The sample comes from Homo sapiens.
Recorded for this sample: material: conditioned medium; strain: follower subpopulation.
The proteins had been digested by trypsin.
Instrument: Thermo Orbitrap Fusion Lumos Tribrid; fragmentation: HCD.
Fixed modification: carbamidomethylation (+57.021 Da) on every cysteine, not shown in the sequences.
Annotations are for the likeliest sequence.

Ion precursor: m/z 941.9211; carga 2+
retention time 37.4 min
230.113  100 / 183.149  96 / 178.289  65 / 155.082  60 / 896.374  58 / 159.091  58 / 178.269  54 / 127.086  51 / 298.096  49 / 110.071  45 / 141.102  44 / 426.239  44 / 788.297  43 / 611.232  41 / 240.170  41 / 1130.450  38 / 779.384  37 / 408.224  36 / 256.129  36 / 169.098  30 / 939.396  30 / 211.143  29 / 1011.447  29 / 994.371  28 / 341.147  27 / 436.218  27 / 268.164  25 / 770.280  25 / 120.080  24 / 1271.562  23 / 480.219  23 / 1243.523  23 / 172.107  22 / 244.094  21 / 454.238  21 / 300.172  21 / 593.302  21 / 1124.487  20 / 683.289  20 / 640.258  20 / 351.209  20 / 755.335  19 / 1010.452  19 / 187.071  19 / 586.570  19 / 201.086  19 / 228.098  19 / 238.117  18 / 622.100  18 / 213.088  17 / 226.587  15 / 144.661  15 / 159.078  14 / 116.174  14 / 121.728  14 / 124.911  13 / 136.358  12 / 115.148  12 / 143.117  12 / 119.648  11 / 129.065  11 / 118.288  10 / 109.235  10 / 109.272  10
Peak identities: imm. H (110.07), a2 (159.08), imm. W (159.09), b2 (187.07), y2-H2O (201.09), b3 (244.09), GPI internal (268.16), b4 (341.15), b5-H2O (436.22), b5 (454.24), DNLH internal (480.22), y7-H2O (770.28), y7 (788.30), y10 (1130.45), y11 (1243.52)
Best hit: GEGPIWLDNLHCTGNEA
Match probability: 0.90
Molecular formula: C80H119N23O28S; Calculated mass: 1881.8316 Da; Bond coverage: 7 of 16; Neutral mass: 1881.828 Da; Termini: one end was not made by the enzyme; Order not shown by the fragments: G1-E2, D8-L10, H11-A17